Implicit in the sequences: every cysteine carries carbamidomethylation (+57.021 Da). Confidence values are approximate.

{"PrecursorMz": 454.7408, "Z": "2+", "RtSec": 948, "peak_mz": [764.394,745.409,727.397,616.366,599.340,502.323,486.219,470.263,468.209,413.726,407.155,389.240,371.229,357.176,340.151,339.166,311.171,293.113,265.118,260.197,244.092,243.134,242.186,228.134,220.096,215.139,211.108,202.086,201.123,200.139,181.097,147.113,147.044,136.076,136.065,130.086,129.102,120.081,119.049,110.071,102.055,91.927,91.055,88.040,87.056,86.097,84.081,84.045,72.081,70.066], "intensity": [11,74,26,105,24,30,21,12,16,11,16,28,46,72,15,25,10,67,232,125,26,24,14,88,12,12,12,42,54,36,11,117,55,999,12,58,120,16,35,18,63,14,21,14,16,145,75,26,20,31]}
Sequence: YENLELK
Match confidence: almost certain
Modifications: none
Intensity explained: 86%
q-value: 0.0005
Species: Acetivibrio thermocellus
Precursor neutral mass: 907.467 Da
Order not shown by the fragments: none
Assigned peaks: 147.113: y1; 260.197: y2; 389.240: y3; 502.323: y4; 616.366: y5; 745.409: y6; 293.113: b2; 407.155: b3; 129.102: y1-18; 130.086: y1-17; 242.186: y2-18; 371.229: y3-18; 599.340: y5-17; 727.397: y6-18; 265.118: a2; 200.139: NL-28 internal; 215.139: LE-28 internal; 228.134: NL internal; 243.134: LE internal; 244.092: EN internal; 339.166: ENL-18 internal; 357.176: ENL internal; 470.263: NLEL internal; 486.219: ENLE internal; 84.045: immonium E-18; 84.081: immonium K-17; 86.097: immonium L/I; 87.056: immonium N; 102.055: immonium E; 136.076: immonium Y

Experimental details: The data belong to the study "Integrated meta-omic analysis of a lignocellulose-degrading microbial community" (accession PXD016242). Experimental condition: organism: SEM1b microbial consortium (Ruminiclostridium thermocellum, Coprothermobacter proteolyticus, Methanothermobacter thermautotrophicus and others); material: cells from culture; medium: spruce cellulose medium; time: 13 h. Protein digestion was performed with trypsin. Fragmentation: HCD; instrument: Q Exactive.